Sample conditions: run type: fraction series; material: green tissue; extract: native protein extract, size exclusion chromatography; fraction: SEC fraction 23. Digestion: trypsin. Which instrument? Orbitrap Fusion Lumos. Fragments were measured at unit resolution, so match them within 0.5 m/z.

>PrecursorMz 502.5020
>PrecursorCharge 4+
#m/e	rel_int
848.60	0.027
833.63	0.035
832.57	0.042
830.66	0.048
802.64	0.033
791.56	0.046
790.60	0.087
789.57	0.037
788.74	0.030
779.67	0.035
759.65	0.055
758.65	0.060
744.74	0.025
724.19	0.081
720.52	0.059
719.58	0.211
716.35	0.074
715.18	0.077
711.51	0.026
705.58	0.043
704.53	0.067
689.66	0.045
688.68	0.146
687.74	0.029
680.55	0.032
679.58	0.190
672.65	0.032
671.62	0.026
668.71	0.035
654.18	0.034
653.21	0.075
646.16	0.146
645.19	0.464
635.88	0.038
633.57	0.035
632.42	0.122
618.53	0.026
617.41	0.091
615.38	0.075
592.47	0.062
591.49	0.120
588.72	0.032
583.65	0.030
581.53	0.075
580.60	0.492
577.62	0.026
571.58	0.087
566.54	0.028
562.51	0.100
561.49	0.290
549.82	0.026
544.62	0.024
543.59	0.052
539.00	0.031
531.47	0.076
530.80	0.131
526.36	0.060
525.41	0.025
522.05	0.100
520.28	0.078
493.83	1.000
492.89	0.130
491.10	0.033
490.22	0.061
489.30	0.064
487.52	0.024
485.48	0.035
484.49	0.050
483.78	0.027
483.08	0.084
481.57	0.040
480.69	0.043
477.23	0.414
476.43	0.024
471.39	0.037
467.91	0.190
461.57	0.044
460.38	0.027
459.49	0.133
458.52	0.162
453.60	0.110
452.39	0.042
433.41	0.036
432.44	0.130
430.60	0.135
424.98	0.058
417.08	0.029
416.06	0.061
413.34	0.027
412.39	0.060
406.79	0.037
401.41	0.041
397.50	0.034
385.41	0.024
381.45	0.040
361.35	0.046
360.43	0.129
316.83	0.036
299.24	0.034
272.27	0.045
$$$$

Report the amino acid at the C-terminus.
Lysine (K).

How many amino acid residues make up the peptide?
Number of residues: 18.

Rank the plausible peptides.
RDETDDKVTVESAEATLK, high

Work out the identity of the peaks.
580.60 → b10++
645.19 → b11++
561.49 → y5
719.58 → y7
679.58 → b12-H2O++
688.68 → b12++
430.60 → b11+++ or b7++
432.44 → y4
360.43 → y7++
632.42 → y6
522.05 → b9-H2O++
562.51 → y5 13C
617.41 → b5
571.58 → b10-H2O++
483.08 → b13+++
724.19 → b13++
720.52 → y7 13C
272.27 → b2
401.41 → b3
433.41 → y4 13C
633.57 → y6 13C
848.60 → y8
618.53 → b5 13C

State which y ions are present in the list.
y4, y5, y6, y7 and y8.

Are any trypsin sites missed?
2, namely after R1 and K7.

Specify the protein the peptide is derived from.
Isocitrate dehydrogenase [NADP] (SELMODRAFT_268459, D8SDL9), residues 51 to 68 (shared; other genes: 1).

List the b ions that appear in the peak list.
b2, b3, b5, b10, b11, b12 and b13.